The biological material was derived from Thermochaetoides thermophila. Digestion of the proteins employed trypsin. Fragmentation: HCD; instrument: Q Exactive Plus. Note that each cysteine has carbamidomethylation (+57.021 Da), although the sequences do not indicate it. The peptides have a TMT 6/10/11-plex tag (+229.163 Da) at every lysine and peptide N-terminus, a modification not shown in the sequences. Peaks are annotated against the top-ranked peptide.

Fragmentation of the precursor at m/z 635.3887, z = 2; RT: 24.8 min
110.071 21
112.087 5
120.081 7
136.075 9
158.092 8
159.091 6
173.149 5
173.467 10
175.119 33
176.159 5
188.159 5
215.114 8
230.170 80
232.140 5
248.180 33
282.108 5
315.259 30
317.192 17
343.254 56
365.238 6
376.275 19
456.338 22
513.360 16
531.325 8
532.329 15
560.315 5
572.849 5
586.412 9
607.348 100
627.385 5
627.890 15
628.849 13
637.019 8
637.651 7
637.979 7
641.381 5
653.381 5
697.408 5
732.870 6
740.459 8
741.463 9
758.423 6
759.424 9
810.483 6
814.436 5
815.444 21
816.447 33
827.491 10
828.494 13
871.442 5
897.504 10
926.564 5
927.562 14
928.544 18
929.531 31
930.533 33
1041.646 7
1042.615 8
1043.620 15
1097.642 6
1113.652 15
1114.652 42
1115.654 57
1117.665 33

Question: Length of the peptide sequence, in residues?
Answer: It has 10 residues.

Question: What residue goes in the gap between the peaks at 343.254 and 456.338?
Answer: The spacing comes out at 113.084. That corresponds to leucine or isoleucine (L/I), residue mass 113.084.

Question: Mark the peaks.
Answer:
112.087 immonium R-17
158.092 y1-17
175.119 y1
215.114 y2-17
230.170 whole tag
232.140 y2
315.259 a1
343.254 b1
456.338 b2
513.360 b3
531.325 y5
814.436 y8

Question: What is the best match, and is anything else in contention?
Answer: LIGPESVIGR
Est. probability: 99%

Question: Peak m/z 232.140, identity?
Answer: The ion at m/z 232.140 is y2, corresponding to the last 2 residues (GR), charge 1+.

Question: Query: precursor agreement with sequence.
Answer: Calculated m/z: 635.3900; error: -2.1 ppm.

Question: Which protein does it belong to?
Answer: Superoxide dismutase [Cu-Zn] (CTHT_0013440, G0S1F8, Chaetomium thermophilum), residues 107 to 116.